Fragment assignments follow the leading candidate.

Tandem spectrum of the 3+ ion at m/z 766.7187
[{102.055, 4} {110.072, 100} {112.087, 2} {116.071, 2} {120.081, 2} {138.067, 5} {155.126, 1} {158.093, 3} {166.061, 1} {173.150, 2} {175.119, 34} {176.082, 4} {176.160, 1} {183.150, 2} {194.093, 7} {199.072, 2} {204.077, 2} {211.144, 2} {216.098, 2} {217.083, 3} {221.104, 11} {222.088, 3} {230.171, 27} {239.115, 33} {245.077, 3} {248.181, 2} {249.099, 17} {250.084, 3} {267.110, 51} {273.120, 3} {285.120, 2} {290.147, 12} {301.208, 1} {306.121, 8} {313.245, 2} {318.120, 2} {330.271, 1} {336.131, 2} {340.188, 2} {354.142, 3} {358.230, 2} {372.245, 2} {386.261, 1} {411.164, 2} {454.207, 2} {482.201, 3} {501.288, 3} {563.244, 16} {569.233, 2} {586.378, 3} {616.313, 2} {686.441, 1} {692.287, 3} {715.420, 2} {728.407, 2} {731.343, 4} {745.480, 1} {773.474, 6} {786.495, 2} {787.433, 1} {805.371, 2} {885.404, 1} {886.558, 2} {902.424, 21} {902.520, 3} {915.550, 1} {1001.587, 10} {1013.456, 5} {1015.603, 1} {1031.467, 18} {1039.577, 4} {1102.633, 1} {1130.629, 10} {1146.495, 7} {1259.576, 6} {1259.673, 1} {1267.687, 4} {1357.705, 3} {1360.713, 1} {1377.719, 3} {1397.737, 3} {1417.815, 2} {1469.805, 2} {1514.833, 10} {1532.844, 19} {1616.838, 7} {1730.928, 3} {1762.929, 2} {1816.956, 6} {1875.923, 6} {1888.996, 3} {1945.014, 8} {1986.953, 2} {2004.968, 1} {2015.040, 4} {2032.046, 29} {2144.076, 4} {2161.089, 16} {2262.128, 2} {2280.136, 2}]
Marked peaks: {"175.119": "y(1) +R", "290.147": "y(2) +D", "563.244": "y(5) +GSE", "692.287": "y(6) +E", "805.371": "y(7) +L", "902.424": "y(8) +P", "1031.467": "y(9) +E", "1146.495": "y(10) +D", "1259.576": "y(11) +I", "1616.838": "y(12) +K[TMT6plex]", "1816.956": "y(14) +SI", "1945.014": "y(16) +GA", "2032.046": "y(17) +S", "2161.089": "y(18) +E", "267.110": "b(2) +HE", "354.142": "b(3) +S", "411.164": "b(4) +G", "482.201": "b(5) +A", "569.233": "b(6) +S", "285.120": "b(6) 2+", "1039.577": "b(8) +IK[TMT6plex]", "1267.687": "b(10) +ID", "158.093": "y(1)-NH3", "273.120": "y(2)-NH3", "885.404": "y(8)-NH3", "1013.456": "y(9)-H2O", "2144.076": "y(18)-NH3", "249.099": "b(2)-H2O", "336.131": "b(3)-H2O", "239.115": "a(2)", "454.207": "a(5)", "183.150": "internal PL-CO", "199.072": "internal ES-H2O", "211.144": "internal PL", "216.098": "internal SGA", "217.083": "internal ES", "245.077": "internal DE", "340.188": "internal EPL", "586.378": "internal K[TMT6plex]ID", "715.420": "internal K[TMT6plex]IDE", "102.055": "imm E", "110.072": "imm H", "112.087": "imm R-NH3", "230.171": "tag ion"}
Putative IDs:
1) HESGASIK[TMT6plex]IDEPLEGSEDR - 99%
Modifications: a TMT 6/10/11-plex tag on K8 | Molecular formula: C93[13C]4H157N26[15N]O37 | Precursor mass error: +0.2 ppm | Explained intensity: 72% | Bonds covered: 16 of 18 | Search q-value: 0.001 | Taxon: Homo sapiens | Residues the ladder does not order: G15-E17

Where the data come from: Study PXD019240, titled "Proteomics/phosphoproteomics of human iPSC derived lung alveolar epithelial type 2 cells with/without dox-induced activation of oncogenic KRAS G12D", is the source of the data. The sample was obtained from Homo sapiens. Recorded for this sample: strain: iPSC line with NKX2-1 GFP and SFTPC tdTomato reporters; material: iPSC-derived alveolar epithelial type 2 cells; genotype: doxycycline-inducible KRAS G12D in AAVS1; extract: whole proteome; tmt mix: doxycycline vs vehicle. Peptides were generated by digestion with trypsin. The data come from Q Exactive HF-X. Where isotope peaks gave a fragment's charge, it was converted to its singly charged m/z.